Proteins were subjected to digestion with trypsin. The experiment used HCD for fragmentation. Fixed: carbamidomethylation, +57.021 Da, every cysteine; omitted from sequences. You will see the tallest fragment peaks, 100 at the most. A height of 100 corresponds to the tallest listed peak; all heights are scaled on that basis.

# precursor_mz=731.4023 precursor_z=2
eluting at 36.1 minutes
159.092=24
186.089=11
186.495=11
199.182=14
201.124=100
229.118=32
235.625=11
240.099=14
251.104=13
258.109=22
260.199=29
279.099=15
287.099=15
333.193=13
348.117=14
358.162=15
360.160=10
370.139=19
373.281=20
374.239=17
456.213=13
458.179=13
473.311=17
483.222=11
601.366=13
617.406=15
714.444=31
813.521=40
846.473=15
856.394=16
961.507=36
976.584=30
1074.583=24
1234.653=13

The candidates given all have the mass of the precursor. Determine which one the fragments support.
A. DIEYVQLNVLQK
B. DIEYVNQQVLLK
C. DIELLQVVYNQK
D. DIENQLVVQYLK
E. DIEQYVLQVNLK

Answer: E
A count of matched b and y ions gives 4 for A, 4 for B, 2 for C, 3 for D and 9 for E.

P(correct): 0.99
Explained peaks: {"a2": 201.124, "b2": 229.118, "internal EQ-H2O": 240.099, "internal EQ": 258.109, "y2": 260.199, "b3": 358.162, "y3": 374.239, "y4": 473.311, "y5": 601.366, "y6": 714.444, "y7": 813.521, "y8": 976.584}